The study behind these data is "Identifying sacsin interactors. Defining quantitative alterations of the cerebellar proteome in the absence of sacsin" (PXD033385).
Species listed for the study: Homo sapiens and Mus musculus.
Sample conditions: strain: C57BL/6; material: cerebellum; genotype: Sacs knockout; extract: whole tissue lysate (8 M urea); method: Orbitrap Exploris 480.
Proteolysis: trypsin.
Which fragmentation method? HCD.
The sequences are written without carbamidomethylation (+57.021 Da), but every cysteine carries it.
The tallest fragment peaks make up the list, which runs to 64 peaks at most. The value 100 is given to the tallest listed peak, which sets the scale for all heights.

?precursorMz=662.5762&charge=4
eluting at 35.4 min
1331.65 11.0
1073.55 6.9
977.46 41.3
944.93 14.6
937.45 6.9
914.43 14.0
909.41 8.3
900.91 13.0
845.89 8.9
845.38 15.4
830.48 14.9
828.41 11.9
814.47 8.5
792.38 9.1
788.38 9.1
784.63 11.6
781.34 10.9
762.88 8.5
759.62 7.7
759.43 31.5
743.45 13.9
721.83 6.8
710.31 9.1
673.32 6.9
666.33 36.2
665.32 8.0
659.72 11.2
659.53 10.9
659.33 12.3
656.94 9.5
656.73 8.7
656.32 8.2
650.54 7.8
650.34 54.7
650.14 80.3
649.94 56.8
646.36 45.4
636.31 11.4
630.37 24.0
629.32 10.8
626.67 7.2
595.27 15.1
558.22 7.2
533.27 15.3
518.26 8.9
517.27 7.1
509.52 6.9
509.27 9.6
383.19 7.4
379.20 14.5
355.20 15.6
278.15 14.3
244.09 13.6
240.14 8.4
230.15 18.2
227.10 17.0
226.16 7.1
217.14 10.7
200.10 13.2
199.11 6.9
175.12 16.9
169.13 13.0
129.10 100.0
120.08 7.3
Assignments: no assignments
Plausible peptides: no peptide assigned
Precursor neutral mass: 2646.276 Da